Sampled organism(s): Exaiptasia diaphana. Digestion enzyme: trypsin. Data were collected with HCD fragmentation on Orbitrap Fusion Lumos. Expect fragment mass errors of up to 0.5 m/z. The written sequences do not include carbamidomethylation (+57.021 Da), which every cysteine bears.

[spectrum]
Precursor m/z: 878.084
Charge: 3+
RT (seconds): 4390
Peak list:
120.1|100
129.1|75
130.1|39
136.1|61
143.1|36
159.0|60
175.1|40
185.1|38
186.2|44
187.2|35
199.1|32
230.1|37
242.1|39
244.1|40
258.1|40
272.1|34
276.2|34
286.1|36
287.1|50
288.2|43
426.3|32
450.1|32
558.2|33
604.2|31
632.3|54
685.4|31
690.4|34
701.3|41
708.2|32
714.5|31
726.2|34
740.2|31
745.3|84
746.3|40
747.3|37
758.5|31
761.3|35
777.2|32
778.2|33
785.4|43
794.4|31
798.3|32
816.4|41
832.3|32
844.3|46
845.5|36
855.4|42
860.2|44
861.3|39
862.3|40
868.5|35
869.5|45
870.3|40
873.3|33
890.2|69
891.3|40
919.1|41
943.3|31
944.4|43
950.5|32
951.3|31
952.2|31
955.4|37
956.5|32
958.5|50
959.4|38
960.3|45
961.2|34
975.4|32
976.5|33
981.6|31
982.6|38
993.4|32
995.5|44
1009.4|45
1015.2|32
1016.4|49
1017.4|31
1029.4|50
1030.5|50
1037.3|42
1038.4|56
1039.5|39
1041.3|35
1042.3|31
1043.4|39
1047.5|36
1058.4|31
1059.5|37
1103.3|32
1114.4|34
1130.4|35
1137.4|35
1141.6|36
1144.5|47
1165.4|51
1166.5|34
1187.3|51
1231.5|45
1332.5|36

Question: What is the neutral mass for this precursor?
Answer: The m/z less the proton mass (1.00728), all multiplied by 3, is 2631.230 Da.

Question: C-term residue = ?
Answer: R, that is, arginine.

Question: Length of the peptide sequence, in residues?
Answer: The peptide is 24 residues long.

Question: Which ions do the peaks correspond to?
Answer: 175.1 = y1 | 288.2 = y2 | 632.3 = y5 | 745.3 = y6 | 844.3 = y7 | 958.5 = y8 | 1029.4 = y9 | 1144.5 = y10 | 1231.5 = y11 | 960.3 = b8 | 1130.4 = b10 | 1187.3 = b11 | 701.3 = b13++ | 944.4 = b18++ | 746.3 = y6 13C | 959.4 = y8 13C | 961.2 = b8 13C

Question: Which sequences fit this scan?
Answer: LHEDM(ox)ACSVAGITSDANVLTNELR (confident, 99%)